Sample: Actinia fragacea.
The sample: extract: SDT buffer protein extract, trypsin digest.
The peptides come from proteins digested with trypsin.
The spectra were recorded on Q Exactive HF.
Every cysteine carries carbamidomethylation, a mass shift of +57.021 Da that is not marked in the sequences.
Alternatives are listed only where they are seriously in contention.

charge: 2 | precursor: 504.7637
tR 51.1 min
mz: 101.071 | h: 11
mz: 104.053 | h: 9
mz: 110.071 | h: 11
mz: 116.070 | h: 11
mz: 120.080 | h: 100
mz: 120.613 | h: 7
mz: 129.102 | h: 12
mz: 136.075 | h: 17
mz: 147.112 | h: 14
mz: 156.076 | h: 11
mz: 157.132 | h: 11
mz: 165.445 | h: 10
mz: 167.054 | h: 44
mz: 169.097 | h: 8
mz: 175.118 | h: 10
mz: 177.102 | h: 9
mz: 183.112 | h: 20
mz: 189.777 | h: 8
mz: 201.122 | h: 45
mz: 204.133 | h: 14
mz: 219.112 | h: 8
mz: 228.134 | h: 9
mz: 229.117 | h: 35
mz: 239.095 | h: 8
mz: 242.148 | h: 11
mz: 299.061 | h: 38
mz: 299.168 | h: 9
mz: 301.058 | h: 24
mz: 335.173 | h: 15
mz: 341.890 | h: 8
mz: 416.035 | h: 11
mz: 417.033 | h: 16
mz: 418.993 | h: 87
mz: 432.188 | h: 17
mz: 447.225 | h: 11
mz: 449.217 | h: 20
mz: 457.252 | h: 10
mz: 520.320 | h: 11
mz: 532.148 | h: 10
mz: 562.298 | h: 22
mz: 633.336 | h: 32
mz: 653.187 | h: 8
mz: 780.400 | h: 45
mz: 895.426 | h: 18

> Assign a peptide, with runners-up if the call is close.
LDFALNMGK
Confidence in the match: very strong

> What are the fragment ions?
  147.112 y1
  204.133 y2
  335.173 y3
  449.217 y4
  562.298 y5
  633.336 y6
  780.400 y7
  895.426 y8
  229.117 b2
  447.225 b4
  129.102 y1-H2O
  432.188 y4-NH3
  201.122 a2
  219.112 internal FA
  228.134 internal LN
  299.168 internal ALN
  104.053 immonium M
  120.080 immonium F